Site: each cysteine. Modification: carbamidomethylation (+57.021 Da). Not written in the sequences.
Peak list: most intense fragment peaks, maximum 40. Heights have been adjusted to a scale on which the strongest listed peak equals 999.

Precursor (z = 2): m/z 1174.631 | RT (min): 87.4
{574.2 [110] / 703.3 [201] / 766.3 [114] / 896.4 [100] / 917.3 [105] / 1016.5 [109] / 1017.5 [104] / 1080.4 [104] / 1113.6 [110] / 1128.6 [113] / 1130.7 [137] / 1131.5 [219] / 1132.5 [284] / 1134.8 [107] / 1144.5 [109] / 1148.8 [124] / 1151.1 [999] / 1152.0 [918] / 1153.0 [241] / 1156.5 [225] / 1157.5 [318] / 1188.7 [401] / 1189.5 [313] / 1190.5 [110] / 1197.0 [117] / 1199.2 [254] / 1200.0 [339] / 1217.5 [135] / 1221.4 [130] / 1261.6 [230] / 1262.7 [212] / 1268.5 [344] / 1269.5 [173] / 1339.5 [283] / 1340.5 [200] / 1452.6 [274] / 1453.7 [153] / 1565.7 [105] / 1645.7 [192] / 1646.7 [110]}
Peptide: LIAELNEILAHDVVDEAGLWK
Confidence: confident, 99%
Could also be: nothing close
Mods: none
Chemical formula: C107H170N26O33
Calculated monoisotopic mass: 2347.2424 Da
Matched intensity: 33%
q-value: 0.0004
Neutral mass: 2347.247 Da
Stretches of unproven order: L1-E7, V14-D15, A17-K21
Peaks accounted for: 574.2 -> y5+, 703.3 -> y6+, 917.3 -> y8+, 1016.5 -> y9+, 1131.5 -> y10+, 1268.5 -> y11+, 1339.5 -> y12+, 1452.6 -> y13+, 1565.7 -> y14+, 896.4 -> b8+, 1217.5 -> b11+, 1645.7 -> b15+, 766.3 -> b7-NH3+, 1269.5 -> y11+ isotope, 1340.5 -> y12+ isotope, 1453.7 -> y13+ isotope, 1646.7 -> b15+ isotope

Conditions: Proteolysis: trypsin. The fragmentation method was CID. Fragment masses are of low resolution, good to about 0.5 m/z.